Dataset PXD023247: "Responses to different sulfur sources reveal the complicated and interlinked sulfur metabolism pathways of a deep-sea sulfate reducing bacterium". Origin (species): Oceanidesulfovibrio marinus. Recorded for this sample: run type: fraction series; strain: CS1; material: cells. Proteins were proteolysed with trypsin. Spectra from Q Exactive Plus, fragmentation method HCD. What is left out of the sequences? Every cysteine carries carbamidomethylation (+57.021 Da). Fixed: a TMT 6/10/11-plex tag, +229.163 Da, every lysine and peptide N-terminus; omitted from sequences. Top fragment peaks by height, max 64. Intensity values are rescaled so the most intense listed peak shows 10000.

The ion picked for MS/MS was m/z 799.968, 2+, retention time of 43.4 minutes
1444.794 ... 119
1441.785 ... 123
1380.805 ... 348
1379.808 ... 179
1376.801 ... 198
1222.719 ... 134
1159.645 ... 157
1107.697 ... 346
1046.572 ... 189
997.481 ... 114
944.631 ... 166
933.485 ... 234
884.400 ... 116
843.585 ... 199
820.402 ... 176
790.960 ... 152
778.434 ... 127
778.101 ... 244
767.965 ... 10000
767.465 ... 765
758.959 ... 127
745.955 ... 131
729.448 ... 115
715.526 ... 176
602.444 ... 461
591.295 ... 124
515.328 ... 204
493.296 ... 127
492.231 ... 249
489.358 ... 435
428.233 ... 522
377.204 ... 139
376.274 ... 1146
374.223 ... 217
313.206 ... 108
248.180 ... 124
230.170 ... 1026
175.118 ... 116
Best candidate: M(ox)DYTQILLK
Assignment confidence: 99%
Molecular formula: C67[13C]8H125N13[15N]2O20S
Intensity explained: 83%
Backbone bonds with an ion: 8 of 8
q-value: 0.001
From protein: Large ribosomal subunit protein uL23 (rplW, A0A6P1ZCS1)
Location: 1-9
Species: Oceanidesulfovibrio marinus
Observed mass: 1597.921 Da
Residues whose order the peaks leave open: none
Fragment assignments: 376.274 y1 +K, 489.358 y2 +L, 602.444 y3 +L, 715.526 y4 +I, 843.585 y5 +Q, 944.631 y6 +T, 1107.697 y7 +Y, 1222.719 y8 +D, 377.204 b1 +M(ox), 492.231 b2 +D, 884.400 b5 +YTQ, 997.481 b6 +I, 428.233 b2-CH4SO, 591.295 b3-CH4SO, 820.402 b5-CH4SO, 933.485 b6-CH4SO, 1046.572 b7-CH4SO, 1159.645 b8-CH4SO, 767.965 p-CH4SO²⁺, 790.960 p-H2O²⁺, 230.170 tag ion